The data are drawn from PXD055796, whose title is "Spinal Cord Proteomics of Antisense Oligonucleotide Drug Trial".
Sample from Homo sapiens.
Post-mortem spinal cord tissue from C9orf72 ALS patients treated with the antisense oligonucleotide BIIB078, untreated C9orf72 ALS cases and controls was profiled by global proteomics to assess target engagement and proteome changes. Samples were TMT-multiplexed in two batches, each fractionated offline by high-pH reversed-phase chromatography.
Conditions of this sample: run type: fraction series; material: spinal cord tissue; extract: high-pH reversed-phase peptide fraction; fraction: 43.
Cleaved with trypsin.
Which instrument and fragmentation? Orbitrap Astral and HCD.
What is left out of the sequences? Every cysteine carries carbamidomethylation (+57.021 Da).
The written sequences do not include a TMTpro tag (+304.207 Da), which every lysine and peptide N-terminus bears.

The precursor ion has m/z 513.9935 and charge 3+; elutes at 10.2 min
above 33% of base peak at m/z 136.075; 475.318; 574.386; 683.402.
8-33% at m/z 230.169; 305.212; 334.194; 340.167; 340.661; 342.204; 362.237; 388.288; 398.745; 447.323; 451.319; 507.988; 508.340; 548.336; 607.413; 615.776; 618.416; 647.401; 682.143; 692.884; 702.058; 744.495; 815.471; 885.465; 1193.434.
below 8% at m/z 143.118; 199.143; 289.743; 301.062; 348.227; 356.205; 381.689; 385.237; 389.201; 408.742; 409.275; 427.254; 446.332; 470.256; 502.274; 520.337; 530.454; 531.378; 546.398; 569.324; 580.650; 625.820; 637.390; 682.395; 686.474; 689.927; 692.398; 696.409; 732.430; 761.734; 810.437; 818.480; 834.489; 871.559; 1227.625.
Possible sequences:
1) GLVLGIYS(-18.01)K, probability 90%
Modified residues: dehydration on S8
Theoretical neutral mass: 1538.9681 Da
Protein's organism: Homo sapiens
Measured neutral mass: 1538.959 Da
Annotation: imm. Y = 136.075, whole tag = 305.212, y3++ = 342.204, b1+ = 362.237, y4++ = 398.745, y5++ = 427.254, a2+ = 447.323, y1+ = 451.319, b2+ = 475.318, prec-H2O+++ = 507.988, y2+ = 520.337, a3+ = 546.398, b3+ = 574.386, y3+ = 683.402, b5+ = 744.495